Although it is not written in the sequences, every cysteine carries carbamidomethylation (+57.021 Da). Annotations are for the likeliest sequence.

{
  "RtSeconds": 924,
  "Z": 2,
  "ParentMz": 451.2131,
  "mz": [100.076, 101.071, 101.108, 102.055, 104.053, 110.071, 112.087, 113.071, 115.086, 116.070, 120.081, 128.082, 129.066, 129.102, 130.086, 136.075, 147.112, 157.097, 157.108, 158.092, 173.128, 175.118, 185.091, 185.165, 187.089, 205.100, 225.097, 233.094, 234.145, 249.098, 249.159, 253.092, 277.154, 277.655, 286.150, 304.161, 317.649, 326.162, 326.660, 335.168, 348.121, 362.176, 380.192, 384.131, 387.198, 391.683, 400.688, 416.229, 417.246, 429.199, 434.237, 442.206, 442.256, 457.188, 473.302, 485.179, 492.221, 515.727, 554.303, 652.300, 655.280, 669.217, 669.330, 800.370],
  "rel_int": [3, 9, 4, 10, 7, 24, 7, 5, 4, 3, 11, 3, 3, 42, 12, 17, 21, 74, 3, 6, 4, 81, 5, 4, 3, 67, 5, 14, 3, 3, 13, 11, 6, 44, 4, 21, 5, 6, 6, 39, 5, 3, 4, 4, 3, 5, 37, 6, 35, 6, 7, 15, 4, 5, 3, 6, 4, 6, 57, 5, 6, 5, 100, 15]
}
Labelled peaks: 175.118: y1+ +R; 304.161: y2+ +E; 417.246: y3+ +L; 554.303: y4+ +H; 277.655: y4++; 669.330: y5+ +D; 335.168: y5++; 800.370: y6+ +M; 400.688: y6++; 233.094: b2+ +TM; 348.121: b3+ +D; 485.179: b4+ +H; 157.108: y1-H2O+; 158.092: y1-NH3+; 286.150: y2-H2O+; 652.300: y5-NH3+; 326.162: y5-H2O++; 391.683: y6-H2O++; 205.100: a2+; 457.188: a4+; 442.206: precursor-H2O++; 225.097: int. DH-CO; 253.092: int. DH; 380.192: int. HLE; 384.131: int. MDH; 102.055: imm(E); 104.053: imm(M); 110.071: imm(H); 112.087: imm(R-NH3)
Top hit: TMDHLER
Est. probability: 99%
Monoisotopic mass: 900.4124 Da
Bond coverage: 6 of 6
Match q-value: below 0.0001
Precursor neutral mass: 900.412 Da
Order taken from the database: none

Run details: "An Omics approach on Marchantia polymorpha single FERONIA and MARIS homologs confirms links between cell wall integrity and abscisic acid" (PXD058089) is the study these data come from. Taxonomy: Marchantia polymorpha. The sample: run type: fraction series; material: thallus with rhizoids; pooled conditions: Tak-1, Tak-2, Mpfer-1, Mpmri-1; extract: strong cation exchange fractionation; fraction: SCX fraction 8. Enzyme used for proteolysis: trypsin. These are HCD spectra acquired on Q Exactive Plus.